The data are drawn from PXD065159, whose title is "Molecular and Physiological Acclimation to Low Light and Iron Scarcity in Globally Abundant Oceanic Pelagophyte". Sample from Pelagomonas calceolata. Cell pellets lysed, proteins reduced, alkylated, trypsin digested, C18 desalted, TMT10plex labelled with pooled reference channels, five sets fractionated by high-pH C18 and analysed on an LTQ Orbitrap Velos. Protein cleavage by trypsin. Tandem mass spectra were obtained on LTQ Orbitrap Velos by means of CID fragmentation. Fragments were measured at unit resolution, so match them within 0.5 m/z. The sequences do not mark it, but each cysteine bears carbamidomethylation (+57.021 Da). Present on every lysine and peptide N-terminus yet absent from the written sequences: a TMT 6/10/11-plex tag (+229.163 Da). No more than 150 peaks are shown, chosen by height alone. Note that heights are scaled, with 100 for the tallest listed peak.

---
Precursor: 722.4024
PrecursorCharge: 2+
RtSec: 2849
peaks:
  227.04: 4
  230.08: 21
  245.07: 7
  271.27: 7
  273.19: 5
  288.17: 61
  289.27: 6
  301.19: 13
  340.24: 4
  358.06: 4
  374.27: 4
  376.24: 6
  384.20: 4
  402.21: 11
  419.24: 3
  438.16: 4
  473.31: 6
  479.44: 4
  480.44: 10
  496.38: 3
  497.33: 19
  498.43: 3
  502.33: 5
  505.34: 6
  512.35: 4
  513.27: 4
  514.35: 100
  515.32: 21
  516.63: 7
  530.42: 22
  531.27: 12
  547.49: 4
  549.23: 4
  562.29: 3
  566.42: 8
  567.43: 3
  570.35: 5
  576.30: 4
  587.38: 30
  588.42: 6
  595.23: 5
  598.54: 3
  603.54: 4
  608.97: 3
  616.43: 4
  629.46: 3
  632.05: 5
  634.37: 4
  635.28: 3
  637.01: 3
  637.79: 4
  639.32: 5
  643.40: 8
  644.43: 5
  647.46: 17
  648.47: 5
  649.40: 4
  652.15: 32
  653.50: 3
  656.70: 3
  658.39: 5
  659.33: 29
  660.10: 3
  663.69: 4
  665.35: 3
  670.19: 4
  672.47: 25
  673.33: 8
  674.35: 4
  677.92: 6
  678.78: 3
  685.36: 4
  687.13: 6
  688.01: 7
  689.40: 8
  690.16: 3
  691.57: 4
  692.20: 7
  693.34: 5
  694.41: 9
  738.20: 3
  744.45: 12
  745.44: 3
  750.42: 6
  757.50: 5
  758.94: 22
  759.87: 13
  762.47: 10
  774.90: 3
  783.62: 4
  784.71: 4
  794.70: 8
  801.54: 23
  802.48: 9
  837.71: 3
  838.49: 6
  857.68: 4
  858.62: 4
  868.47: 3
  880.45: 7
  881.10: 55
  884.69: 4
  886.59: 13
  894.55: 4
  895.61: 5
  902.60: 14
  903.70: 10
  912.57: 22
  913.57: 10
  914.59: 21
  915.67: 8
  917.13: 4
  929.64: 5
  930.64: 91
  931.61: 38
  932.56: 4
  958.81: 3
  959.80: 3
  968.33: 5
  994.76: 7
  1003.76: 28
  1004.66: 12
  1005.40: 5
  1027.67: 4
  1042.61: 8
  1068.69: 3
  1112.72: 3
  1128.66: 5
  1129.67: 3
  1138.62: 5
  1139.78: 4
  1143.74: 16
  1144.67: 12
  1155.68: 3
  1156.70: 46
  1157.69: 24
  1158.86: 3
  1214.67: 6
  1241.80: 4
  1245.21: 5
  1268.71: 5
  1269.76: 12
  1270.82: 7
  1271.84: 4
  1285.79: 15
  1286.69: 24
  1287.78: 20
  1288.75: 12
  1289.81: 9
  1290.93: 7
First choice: ATQGLTEPEIR
Conf.: 99%
Runners-up: -
Elemental formula: C59[13C]4H107N16[15N]O21 | Bonds covered: 10 of 10 | From protein: Uncharacterized protein (PCAL00307_LOCUS9444, A0A7S3ZU15) | Residues: 92-102 | Organism: Pelagomonas calceolata | Residues whose order the peaks leave open: none
Peak annotations:
* 514.35 = y4
* 930.64 = b7
* 288.17 = y2
* 1156.70 = b9
* 931.61 = b7 M+1
* 587.38 = b4
* 672.47 = a5
* 1157.69 = b9 M+1
* 801.54 = b6
* 912.57 = b7-H2O
* 530.42 = b3
* 914.59 = y8
* 515.32 = y4 M+1
* 497.33 = y4-NH3
* 1143.74 = y10
* 902.60 = a7
* 301.19 = b1
* 1144.67 = y10 M+1
* 1269.76 = b10
* 744.45 = y6
* 402.21 = b2
* 802.48 = b6 M+1
* 643.40 = y5
* 1042.61 = y9
* 915.67 = y8 M+1
* 1270.82 = b10 M+1
* 271.27 = y2-NH3
* 588.42 = b4 M+1
* 570.35 = b4-NH3
* 1027.67 = b8
* 783.62 = b6-H2O
* 512.35 = b3-H2O
* 498.43 = y4-NH3 M+1
* 745.44 = y6 M+1
* 496.38 = y4-H2O